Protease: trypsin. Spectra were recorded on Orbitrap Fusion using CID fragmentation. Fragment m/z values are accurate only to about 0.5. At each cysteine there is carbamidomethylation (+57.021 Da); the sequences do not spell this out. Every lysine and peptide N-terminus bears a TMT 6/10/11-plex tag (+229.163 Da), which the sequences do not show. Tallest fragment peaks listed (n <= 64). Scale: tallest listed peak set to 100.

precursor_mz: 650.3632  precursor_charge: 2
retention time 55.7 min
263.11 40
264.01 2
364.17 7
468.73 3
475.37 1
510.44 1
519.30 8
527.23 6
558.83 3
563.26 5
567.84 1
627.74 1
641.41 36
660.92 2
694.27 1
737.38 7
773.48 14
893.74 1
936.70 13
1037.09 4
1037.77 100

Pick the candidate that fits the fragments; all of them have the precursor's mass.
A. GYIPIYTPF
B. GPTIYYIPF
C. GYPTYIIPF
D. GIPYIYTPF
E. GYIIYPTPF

GYIPIYTPF, choice A. The b and y ions that match come to 8 for A, 2 for B, 2 for C, 6 for D and 6 for E.

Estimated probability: 99%
Labelled peaks:
| m/z | ion |
|---|---|
| 263.11 | y2 |
| 364.17 | y3 |
| 527.23 | y4 |
| 563.26 | b3 |
| 641.41 | prec-H2O++ |
| 737.38 | y6 |
| 773.48 | b5 |
| 936.70 | b6 |